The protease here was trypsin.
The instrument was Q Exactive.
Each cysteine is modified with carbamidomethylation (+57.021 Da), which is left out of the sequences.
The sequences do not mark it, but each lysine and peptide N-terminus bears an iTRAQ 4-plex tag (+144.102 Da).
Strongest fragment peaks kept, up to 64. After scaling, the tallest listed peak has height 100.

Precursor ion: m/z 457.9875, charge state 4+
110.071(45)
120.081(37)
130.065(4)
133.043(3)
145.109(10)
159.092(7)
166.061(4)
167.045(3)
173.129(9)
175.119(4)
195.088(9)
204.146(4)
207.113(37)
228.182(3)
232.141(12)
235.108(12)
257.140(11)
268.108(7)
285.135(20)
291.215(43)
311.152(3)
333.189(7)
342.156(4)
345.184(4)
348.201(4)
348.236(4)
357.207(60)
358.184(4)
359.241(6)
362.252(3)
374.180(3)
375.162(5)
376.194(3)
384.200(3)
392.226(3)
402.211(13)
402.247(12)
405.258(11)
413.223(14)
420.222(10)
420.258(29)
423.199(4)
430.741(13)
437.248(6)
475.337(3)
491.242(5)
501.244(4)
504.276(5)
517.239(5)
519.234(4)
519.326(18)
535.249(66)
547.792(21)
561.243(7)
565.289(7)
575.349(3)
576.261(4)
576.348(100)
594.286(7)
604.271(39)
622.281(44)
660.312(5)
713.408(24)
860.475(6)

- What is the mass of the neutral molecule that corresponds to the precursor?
  From (m/z − 1.00728) × 4 we get 1827.921 Da.

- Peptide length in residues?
  14 residues.

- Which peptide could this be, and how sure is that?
  STSDSISFFHGVEK (prob. 99%)

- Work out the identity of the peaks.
  576.35 -> y4+; 535.25 -> b4+; 357.21 -> y5++; 110.07 -> imm. H; 622.28 -> b5+; 291.22 -> y1+; 604.27 -> b5-H2O+; 207.11 -> int. SF-CO; 120.08 -> imm. F; 420.26 -> y2+; 713.41 -> y5+; 547.79 -> y8++; 285.14 -> int. FH; 519.33 -> y3+; 402.21 -> b3-H2O+; 430.74 -> y6++; 232.14 -> b1+; 235.11 -> int. SF; 402.25 -> y2-H2O+; 257.14 -> int. FH-CO; 145.11 -> tag ion; 420.22 -> b3+; 195.09 -> int. HG; 594.29 -> a5+; 333.19 -> b2+; 860.48 -> y6+; 517.24 -> b4-H2O+; 504.28 -> y7++; 342.16 -> int. FHG; 348.20 -> y5-H2O++; 519.23 -> int. SFFH; 423.20 -> int. HGVE; 204.15 -> a1+; 392.23 -> a3+

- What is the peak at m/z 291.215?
  The signal at m/z 291.215 corresponds to y1+, namely the last residue (K), charge 1+.

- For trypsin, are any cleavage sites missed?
  Zero missed sites.